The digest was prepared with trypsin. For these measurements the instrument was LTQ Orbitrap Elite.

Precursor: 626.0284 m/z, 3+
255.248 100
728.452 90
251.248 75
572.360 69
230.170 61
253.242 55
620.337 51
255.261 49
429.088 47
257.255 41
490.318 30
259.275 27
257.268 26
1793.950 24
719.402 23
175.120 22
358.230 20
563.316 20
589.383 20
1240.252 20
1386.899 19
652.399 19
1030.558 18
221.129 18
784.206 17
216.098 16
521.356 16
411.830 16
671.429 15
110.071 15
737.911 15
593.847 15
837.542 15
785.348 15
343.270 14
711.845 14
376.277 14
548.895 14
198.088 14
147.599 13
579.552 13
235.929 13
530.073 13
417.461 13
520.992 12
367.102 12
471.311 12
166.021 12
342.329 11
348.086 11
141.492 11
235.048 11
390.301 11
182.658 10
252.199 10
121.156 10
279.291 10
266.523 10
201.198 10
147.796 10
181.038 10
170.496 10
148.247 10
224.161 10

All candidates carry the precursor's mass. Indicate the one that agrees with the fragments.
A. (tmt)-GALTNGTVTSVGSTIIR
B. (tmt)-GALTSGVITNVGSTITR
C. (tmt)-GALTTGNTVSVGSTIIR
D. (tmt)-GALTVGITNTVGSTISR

D: (tmt)-GALTVGITNTVGSTISR. Series b and y, matched ions: 4 for A, 4 for B, 4 for C and 9 for D.

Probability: 99%
Assignments:
728.45  b6
572.36  b4
230.17  whole tag
620.34  y6
719.40  y7
175.12  y1
358.23  b2
563.32  y5
671.43  b5
471.31  b3